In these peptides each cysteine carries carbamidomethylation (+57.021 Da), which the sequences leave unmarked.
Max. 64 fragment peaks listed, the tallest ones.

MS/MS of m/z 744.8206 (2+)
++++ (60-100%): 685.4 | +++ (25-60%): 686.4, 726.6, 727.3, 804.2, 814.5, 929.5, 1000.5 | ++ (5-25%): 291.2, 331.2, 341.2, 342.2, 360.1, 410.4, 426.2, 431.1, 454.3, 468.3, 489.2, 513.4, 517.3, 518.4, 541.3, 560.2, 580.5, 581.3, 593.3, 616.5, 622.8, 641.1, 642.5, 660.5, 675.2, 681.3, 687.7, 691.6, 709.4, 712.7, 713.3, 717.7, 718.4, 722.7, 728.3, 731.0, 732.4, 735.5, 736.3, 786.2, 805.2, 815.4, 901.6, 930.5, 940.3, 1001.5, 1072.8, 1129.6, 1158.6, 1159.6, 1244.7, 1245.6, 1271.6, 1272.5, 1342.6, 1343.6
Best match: DEDEADEPAGEIAK (99%)
Mods: none | Chemical formula: C60H93N15O29 | Calculated mass: 1487.6264 Da | Matched intensity: 54% | Bonds covered: 10 of 13 | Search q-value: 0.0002 | Protein match: Calnexin (KP509_17G045700, A0A8T2SXH7) | Organism: Ceratopteris richardii | Order not fixed by the main ion series: D1-E2, P8-A9, G10-E11
Peak identities: 331.2 is y3, 360.1 is b3, 489.2 is b4, 517.3 is y5, 560.2 is b5, 622.8 is y12²⁺, 675.2 is b6, 685.4 is y7, 686.4 is y7 13C, 786.2 is b7-H2O, 804.2 is b7, 805.2 is b7 13C, 814.5 is y8, 815.4 is y8 13C, 929.5 is y9, 930.5 is y9 13C, 1000.5 is y10, 1001.5 is y10 13C, 1129.6 is y11, 1244.7 is y12, 1245.6 is y12 13C, 1271.6 is b12, 1272.5 is b12 13C, 1342.6 is b13, 1343.6 is b13 13C

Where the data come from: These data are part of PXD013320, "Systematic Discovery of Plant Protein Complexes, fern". Sample source (organism): Ceratopteris richardii. Recorded for this sample: run type: fraction series; material: frond extract; extract: native extract, size exclusion chromatography. The proteins underwent trypsin digestion. The instrument used was Orbitrap Fusion. Fragment masses are of low resolution, good to about 0.5 m/z.